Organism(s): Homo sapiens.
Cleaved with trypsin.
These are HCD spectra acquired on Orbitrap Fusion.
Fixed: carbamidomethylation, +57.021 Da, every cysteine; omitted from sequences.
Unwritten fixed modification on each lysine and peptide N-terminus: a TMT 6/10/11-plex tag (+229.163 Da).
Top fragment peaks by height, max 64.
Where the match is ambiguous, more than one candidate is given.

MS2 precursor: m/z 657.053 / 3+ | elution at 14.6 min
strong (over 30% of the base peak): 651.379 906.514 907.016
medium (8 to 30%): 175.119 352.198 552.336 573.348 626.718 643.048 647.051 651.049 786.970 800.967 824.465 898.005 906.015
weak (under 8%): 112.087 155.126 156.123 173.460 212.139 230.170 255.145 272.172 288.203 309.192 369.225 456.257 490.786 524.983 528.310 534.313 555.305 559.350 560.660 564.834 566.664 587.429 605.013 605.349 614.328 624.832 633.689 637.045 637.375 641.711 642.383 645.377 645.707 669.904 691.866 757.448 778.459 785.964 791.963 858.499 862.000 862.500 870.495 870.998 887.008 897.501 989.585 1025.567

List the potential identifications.
KLCERPLASSPPR
Confidence: confident, 99%
Close rivals: none close

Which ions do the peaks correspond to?
112.087 imm R-NH3, 175.119 y1, 230.170 tag ion, 255.145 y2-NH3, 272.172 y2, 352.198 y3-NH3, 369.225 y3, 456.257 y4, 490.786 y9²⁺, 555.305 y10²⁺, 564.834 b5-NH3²⁺, 573.348 b5²⁺, 587.429 b1, 614.328 y6, 651.049 prec-H2O³⁺, 651.379 prec-NH3³⁺, 669.904 b7-NH3²⁺, 691.866 y12²⁺, 757.448 b9²⁺, 791.963 b10-H2O²⁺, 800.967 b10²⁺, 824.465 y8, 989.585 b4

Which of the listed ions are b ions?
b1, b4, b5, b9 and b10.